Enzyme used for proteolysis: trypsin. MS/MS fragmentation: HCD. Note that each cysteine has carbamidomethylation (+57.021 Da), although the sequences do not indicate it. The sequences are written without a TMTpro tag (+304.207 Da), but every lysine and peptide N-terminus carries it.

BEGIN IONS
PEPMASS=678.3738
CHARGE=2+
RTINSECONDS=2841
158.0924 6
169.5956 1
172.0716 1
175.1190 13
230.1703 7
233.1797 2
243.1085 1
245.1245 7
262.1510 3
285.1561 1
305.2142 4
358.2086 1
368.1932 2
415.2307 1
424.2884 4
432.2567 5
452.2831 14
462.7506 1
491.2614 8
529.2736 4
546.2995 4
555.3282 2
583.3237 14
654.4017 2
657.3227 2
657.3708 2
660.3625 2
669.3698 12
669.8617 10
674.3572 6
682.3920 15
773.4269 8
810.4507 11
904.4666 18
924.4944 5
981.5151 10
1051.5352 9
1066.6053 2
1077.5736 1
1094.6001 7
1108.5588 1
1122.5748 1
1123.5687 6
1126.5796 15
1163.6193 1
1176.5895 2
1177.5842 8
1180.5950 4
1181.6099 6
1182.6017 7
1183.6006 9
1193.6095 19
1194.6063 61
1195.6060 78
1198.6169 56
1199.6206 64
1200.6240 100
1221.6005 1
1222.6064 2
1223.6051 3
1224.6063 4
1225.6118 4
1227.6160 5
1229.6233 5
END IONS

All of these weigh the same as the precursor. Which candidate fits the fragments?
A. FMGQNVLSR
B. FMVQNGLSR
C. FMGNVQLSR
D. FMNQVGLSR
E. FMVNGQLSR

B = FMVQNGLSR. The b and y ions that match come to 9 for A, 14 for B, 9 for C, 11 for D and 11 for E.

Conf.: 99%
Assignments:
m/z 158.0924: y1-17
m/z 175.1190: y1
m/z 245.1245: y2-17
m/z 262.1510: y2
m/z 285.1561: internal NGL
m/z 305.2142: whole tag
m/z 358.2086: y3-17
m/z 415.2307: y4-17
m/z 424.2884: a1
m/z 432.2567: y4
m/z 452.2831: b1
m/z 529.2736: y5-17
m/z 546.2995: y5
m/z 555.3282: a2
m/z 583.3237: b2
m/z 654.4017: a3
m/z 669.3698: precursor-18(2+)
m/z 669.8617: precursor-17(2+)
m/z 674.3572: y6
m/z 682.3920: b3
m/z 773.4269: y7
m/z 810.4507: b4
m/z 904.4666: y8
m/z 924.4944: b5
m/z 981.5151: b6
m/z 1066.6053: a7
m/z 1077.5736: b7-17
m/z 1094.6001: b7
m/z 1163.6193: b8-18